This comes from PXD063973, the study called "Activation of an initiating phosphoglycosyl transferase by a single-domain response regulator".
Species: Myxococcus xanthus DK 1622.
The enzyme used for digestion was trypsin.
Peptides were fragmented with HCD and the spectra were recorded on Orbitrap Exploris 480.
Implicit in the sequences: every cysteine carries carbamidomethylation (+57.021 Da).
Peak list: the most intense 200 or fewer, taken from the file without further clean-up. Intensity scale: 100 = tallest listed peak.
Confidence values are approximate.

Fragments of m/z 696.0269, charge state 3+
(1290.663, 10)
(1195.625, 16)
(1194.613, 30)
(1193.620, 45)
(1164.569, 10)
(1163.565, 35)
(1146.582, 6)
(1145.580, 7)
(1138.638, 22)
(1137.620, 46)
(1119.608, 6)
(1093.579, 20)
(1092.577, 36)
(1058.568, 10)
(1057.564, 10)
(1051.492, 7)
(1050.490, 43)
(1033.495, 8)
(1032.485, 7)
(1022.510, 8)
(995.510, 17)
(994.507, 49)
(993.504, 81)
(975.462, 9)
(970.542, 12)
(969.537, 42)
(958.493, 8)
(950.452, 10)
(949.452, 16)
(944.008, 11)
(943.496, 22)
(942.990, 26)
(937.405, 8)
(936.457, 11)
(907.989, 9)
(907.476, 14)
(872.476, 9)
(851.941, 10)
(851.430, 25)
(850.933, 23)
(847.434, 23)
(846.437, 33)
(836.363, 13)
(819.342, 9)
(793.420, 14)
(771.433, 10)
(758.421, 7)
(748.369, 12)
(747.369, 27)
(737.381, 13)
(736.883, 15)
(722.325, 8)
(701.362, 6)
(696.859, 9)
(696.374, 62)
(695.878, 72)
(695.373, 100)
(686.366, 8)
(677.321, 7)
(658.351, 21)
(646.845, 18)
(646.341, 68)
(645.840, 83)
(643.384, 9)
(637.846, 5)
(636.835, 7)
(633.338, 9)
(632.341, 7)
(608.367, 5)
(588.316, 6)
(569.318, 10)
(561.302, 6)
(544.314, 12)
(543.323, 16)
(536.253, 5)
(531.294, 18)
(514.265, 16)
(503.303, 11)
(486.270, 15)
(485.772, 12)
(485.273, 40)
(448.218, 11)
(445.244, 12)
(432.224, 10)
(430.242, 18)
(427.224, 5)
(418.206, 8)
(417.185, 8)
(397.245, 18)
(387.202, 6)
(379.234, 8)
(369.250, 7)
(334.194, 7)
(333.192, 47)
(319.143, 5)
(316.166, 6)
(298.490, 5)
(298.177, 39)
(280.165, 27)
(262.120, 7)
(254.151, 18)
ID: ACFTLENIPAPTLDLPGTR (firm)
Mods: only the fixed ones
Mass error: +1.1 ppm
Bonds covered: 10 of 18
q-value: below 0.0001
Protein match: Non-ribosomal peptide synthase MxaA (MXAN_4525, Q1D3T0)
Protein's organism: Myxococcus xanthus
Measured neutral mass: 2085.059 Da
Residues whose order the peaks leave open: A1-E6, P9-A10, G17-R19
Assigned peaks: y(3)-NH3 at 316.166, y(3) at 333.192, y(3) iso1 at 334.194, int(IPAP) at 379.234, y(4) at 430.242, y(9)²⁺ at 485.273, y(9)²⁺ iso1 at 485.772, y(5) at 543.323, y(11)²⁺ at 569.318, y(6) at 658.351, b(6) at 722.325, y(7) at 771.433, b(7)-NH3 at 819.342, b(7) at 836.363, y(8) at 872.476, b(8) at 949.452, b(8) iso1 at 950.452, y(9) at 969.537, y(9) iso1 at 970.542, y(11)-H2O at 1119.608, y(11) at 1137.620
Looks chimeric with: VPTVFVDALDWK (2+), giving b(3) at 298.177, b(4) at 397.245, y(3) at 448.218, b(5) at 544.314, y(4) at 561.302, y(5) at 632.341, b(6) at 643.384, y(6) at 747.369, y(7) at 846.437, y(8) at 993.504, b(10) at 1057.564, y(9) at 1092.577, y(10) at 1193.620